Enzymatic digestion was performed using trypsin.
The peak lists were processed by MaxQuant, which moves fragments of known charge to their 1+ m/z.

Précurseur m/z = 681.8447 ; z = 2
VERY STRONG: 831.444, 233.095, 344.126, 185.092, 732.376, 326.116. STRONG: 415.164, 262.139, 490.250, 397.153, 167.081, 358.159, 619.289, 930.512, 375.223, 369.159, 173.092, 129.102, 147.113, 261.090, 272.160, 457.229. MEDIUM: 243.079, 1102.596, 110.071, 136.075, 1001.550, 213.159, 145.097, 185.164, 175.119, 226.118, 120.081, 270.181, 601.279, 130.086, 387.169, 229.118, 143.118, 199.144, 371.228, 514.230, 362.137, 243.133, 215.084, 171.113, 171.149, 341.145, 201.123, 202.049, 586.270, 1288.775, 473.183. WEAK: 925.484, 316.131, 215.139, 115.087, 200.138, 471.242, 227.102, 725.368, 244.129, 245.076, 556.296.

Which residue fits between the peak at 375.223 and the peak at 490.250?
Between the peaks lies a gap of 115.027, matching aspartate (D), for which the residue mass is 115.027.

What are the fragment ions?
mz,ion
147.113,y1 +K
262.139,y2 +D
375.223,y3 +L
490.250,y4 +D
619.289,y5 +E
732.376,y6 +I
831.444,y7 +V
930.512,y8 +V
1001.550,y9 +A
1102.596,y10 +T
261.090,b2 +EM
362.137,b3 +T
129.102,y1-18
130.086,y1-17
244.129,y2-18
601.279,y5-18
243.079,b2-18
344.126,b3-18
415.164,b4-18
514.230,b5-18
233.095,a2
143.118,internal AV-28
145.097,internal TA-28
171.113,internal AV
171.149,internal VV-28
173.092,internal TA
185.164,internal VI-28
199.144,internal VV
201.123,internal DL-28
213.159,internal VI
215.139,internal IE-28
229.118,internal DL
243.133,internal IE
245.076,internal ED
270.181,internal AVV
272.160,internal TAV
358.159,internal IED
371.228,internal TAVV
457.229,internal VIED
471.242,internal IEDL
473.183,internal EDLD

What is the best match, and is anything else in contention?
EMTAVVIEDLDK [near certain, 99%]

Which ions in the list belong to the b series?
b2 and b3.

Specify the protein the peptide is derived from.
Uncharacterized protein LOC118263973 (LOC118263973, A0A9R0EG89, Spodoptera frugiperda), residues 249 to 260; number of other genes with the same peptide: 1.

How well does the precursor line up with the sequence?
We calculate m/z 681.8447, so the error is 0.0 ppm.